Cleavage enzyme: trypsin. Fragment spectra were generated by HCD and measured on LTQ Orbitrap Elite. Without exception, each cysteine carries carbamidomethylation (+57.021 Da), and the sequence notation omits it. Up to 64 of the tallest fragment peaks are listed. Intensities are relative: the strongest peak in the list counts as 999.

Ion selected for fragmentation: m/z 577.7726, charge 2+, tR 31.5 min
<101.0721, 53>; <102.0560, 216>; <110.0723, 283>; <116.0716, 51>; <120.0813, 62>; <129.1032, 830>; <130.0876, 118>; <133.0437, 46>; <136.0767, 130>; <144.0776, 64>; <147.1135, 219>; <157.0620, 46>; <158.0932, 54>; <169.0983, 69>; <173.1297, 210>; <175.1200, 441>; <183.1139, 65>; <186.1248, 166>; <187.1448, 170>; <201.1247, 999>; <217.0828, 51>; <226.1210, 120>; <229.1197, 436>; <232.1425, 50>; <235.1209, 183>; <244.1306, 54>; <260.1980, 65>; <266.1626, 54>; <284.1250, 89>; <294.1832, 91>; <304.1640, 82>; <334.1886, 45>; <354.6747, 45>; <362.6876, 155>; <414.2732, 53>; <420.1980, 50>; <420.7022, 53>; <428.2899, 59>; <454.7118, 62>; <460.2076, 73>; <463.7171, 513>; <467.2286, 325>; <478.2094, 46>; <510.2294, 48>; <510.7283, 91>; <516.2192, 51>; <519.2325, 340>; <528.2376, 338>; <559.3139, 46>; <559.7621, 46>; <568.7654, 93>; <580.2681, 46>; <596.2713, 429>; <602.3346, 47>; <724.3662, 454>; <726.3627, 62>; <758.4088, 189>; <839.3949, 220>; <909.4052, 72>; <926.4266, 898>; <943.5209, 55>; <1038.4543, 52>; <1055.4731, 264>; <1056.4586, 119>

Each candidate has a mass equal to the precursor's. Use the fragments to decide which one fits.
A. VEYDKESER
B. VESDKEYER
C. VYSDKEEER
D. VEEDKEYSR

VESDKEYER, labeled B. Matched b and y ions stand at 7 for A, 13 for B, 4 for C and 6 for D.

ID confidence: 99%
Explained peaks: 102.0560 imm(E), 136.0767 imm(Y), 158.0932 y1-NH3, 175.1200 y1, 201.1247 a2, 217.0828 int(ES), 229.1197 b2, 244.1306 int(DK), 304.1640 y2, 362.6876 y5²⁺, 420.1980 y6²⁺, 420.7022 y6²⁺ M+1, 454.7118 y7-H2O²⁺, 460.2076 int(ESDK), 463.7171 y7²⁺, 467.2286 y3, 519.2325 y8-H2O²⁺, 528.2376 y8²⁺, 568.7654 prec-H2O²⁺, 596.2713 y4, 724.3662 y5, 839.3949 y6, 909.4052 y7-NH3, 926.4266 y7, 1055.4731 y8